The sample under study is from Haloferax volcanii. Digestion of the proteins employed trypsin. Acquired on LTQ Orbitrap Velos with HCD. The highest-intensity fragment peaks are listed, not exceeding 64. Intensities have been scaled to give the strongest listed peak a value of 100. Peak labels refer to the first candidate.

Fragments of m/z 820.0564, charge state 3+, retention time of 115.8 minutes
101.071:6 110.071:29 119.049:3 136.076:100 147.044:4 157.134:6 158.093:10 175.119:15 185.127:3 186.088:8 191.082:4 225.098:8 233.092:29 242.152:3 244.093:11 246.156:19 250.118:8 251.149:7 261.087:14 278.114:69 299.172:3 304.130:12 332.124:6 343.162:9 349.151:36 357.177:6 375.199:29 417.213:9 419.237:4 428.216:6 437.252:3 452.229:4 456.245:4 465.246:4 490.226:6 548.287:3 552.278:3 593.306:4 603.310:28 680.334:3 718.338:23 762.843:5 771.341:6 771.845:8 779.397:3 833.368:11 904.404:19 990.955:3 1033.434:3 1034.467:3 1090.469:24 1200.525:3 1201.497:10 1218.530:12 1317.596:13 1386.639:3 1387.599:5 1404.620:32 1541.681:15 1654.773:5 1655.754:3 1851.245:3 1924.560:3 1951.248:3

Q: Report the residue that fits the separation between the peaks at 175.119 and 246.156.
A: The distance between the peaks is 71.037, which fits the residue mass of alanine (A), 71.037.

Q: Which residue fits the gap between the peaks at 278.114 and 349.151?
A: gap=71.037; residue=alanine (A); residue mass=71.037

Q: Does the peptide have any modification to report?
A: None to report.

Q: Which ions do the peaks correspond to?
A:
175.12 → y1
246.16 → y2
375.20 → y3
490.23 → y4
603.31 → y5
718.34 → y6
833.37 → y7
904.40 → y8
1033.43 → y9
1090.47 → y10
1218.53 → y11
1317.60 → y12
1404.62 → y13
1541.68 → y14
771.34 → y14^2
1654.77 → y15
278.11 → b2
349.15 → b3
158.09 → y1-NH3
1200.53 → y11-H2O
1201.50 → y11-NH3
1387.60 → y13-NH3
762.84 → y14-NH3^2
261.09 → b2-NH3
332.12 → b3-NH3
250.12 → a2
157.13 → internal AL-CO
185.13 → internal AL
186.09 → internal NA
225.10 → internal HS
242.15 → internal LQ
244.09 → internal QD
251.15 → internal LH
299.17 → internal NAL
343.16 → internal QDV
357.18 → internal LQD
428.22 → internal ALQD
437.25 → internal VLHS
452.23 → internal HSVQ
456.25 → internal LQDV
465.25 → internal DVLH
101.07 → imm Q
110.07 → imm H
136.08 → imm Y
771.85 → y14^2 isotope

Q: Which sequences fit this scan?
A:
- YNALQDVLHSVQGEADDLDEAR [0.99]

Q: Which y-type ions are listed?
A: y1, y2, y3, y4, y5, y6, y7, y8, y9, y10, y11, y12, y13, y14 and y15.

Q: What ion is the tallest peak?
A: Peak at m/z 136.076, assigned imm Y: the immonium ion of tyrosine.